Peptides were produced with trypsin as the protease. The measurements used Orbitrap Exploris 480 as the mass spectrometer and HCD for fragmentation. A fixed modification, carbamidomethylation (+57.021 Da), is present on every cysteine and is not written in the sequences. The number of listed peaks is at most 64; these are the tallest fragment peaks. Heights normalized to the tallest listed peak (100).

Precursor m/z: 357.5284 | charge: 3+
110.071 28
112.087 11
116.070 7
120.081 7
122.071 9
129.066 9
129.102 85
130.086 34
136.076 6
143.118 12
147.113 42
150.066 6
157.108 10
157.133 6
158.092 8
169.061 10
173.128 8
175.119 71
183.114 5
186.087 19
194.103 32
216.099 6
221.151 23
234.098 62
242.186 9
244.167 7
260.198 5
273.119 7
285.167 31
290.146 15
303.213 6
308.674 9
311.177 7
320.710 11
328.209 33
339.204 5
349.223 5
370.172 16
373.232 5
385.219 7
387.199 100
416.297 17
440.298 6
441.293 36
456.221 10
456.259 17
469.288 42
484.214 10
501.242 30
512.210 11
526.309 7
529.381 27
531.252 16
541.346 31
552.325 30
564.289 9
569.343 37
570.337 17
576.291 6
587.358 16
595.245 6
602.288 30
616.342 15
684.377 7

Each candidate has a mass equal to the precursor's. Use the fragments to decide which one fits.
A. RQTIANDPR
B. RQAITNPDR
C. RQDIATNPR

B, i.e. RQAITNPDR. The number of matched b and y ions is 7 for A, 10 for B and 2 for C.

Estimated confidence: confident
Identified fragments: y(1) (175.12) | y(2) (290.15) | y(3) (387.20) | y(3)(2+) (194.10) | y(4) (501.24) | y(5) (602.29) | b(2) (285.17) | b(4) (469.29) | b(5) (570.34) | b(6) (684.38) | y(1)-H2O (157.11) | y(1)-NH3 (158.09) | y(2)-NH3 (273.12) | y(3)-NH3 (370.17) | y(4)-NH3 (484.21) | b(5)-H2O (552.33) | a(3) (328.21) | a(4) (441.29) | R-NH3 immonium (112.09)